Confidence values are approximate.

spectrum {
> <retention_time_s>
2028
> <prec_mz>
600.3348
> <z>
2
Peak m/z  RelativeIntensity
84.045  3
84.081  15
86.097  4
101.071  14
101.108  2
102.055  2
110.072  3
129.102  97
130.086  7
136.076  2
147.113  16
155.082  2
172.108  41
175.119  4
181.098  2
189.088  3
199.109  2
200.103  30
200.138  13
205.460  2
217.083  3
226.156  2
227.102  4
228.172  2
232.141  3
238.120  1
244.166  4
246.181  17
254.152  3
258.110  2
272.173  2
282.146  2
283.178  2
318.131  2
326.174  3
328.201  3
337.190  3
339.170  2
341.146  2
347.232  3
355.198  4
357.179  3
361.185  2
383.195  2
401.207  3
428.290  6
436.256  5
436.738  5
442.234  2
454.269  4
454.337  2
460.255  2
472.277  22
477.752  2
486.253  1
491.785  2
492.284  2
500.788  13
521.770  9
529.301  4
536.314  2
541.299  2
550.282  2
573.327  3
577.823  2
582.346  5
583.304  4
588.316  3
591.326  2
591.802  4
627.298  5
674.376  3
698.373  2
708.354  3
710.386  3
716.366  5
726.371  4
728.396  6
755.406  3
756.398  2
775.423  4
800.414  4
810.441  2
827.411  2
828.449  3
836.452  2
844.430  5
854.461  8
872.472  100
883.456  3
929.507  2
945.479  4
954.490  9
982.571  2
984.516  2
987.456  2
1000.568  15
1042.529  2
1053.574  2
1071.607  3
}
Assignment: [Carbamidomethyl]-AAKPTTTPEVK, 0.80; alternatively anything else, 0.20
Observed mass: 1198.655 Da
Annotation: y(1) = 147.113 | y(2) = 246.181 | y(4) = 472.277 | y(5) = 573.327 | y(6) = 674.376 | y(7) = 775.423 | y(8) = 872.472 | y(8)(2+) = 436.738 | y(9) = 1000.568 | y(9)(2+) = 500.788 | y(10) = 1071.607 | y(10)(2+) = 536.314 | b(2) = 200.103 | b(3) = 328.201 | b(7) = 728.396 | b(9) = 954.490 | b(9)(2+) = 477.752 | b(10) = 1053.574 | y(1)-H2O = 129.102 | y(1)-NH3 = 130.086 | y(2)-H2O = 228.172 | y(4)-H2O = 454.269 | y(8)-H2O = 854.461 | y(9)-H2O = 982.571 | y(9)-H2O(2+) = 491.785 | b(7)-H2O = 710.386 | a(1) = 101.071 | a(2) = 172.108 | parent-H2O(2+) = 591.326 | PT-H2O internal = 181.098 | PT internal = 199.109 | AK internal = 200.138 | KP internal = 226.156 | PE internal = 227.102 | PEV internal = 326.174 | PTTT internal = 401.207 | PTTTPE internal = 627.298 | immonium E-H2O = 84.045 | immonium K-NH3 = 84.081 | immonium K = 101.108 | immonium E = 102.055 | y(9)-H2O(2+)+i = 492.284

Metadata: Sample species: Homo sapiens. Experimental condition: material: cells; extract: anti-Flag immunoprecipitation. The proteins were cleaved with trypsin. Instrument = Q Exactive HF; fragmentation = HCD.